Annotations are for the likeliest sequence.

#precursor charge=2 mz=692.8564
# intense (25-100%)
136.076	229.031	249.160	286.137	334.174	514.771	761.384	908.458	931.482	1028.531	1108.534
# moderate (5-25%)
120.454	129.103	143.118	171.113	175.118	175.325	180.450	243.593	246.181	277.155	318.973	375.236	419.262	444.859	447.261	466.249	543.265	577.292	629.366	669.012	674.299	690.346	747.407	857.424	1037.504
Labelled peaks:
  143.118 a2+
  171.113 b2+
  175.118 y1+
  286.137 b3+
  466.249 y9++
  514.771 y10++
  747.407 y7+
  931.482 y9+
  1028.531 y10+
Sequence: AVDAPPSSVTSTPR
Chance of being right: 90%
Lower-ranked matches: -
Modifications: none
Chemical formula: C58H97N17O22
Precursor mass error: -0.8 ppm
Bond coverage: 6 of 13
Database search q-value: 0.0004
Protein's organism: Homo sapiens
Neutral mass: 1383.698 Da
Probable second peptide in the scan: YLAEFATGNDRK (2+, m/z 692.85): b2+ 277.155, y7+ 761.384, y8+ 908.458, y9+ 1037.504, y10+ 1108.534

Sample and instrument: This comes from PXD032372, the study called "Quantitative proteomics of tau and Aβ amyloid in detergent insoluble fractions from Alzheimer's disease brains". Taxon: Homo sapiens. Digest: trypsin. How were the spectra acquired? On Orbitrap Eclipse, using HCD.